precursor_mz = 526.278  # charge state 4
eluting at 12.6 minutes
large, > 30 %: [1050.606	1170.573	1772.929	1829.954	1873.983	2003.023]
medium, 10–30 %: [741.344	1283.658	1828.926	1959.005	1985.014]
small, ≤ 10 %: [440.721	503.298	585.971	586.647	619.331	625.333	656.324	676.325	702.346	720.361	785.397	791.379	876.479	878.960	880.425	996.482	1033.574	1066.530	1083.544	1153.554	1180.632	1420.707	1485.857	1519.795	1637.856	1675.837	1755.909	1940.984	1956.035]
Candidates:
#1 VETPRVHISSVRSGYSTAR (very high, 99%)
Formula: C89H148N30O29; Calculated mass: 2101.1028 Da; Explained intensity: 64%; Bond coverage: 10 of 18; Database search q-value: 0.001; Protein match: Neurofilament light polypeptide (Nefl, P19527); Taxon: Rattus norvegicus; Observed mass: 2101.083 Da; Residues whose order the peaks leave open: P4-R5, S10-R12, S13-S16, T17-R19
What each peak is:
741.34 y(7)
1083.54 y(10)
1170.57 y(11)
1283.66 y(12)
1420.71 y(13)
1519.80 y(14)
1772.93 y(16)
1873.98 y(17)
625.33 y(17)+++
2003.02 y(18)
1755.91 b(16)
585.97 b(16)+++
880.43 y(8)-NH3
1066.53 y(10)-NH3
1153.55 y(11)-NH3
702.35 y(13)-NH3++
1985.01 y(18)-H2O

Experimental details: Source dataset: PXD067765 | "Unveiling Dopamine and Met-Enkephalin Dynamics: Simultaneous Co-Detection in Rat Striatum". Sample source (organism): Rattus norvegicus. Experimental condition: material: striatal slice releasate; extract: C18 microbead capture. The peptides were measured without protease digestion. These spectra were measured on timsTOF Pro 2.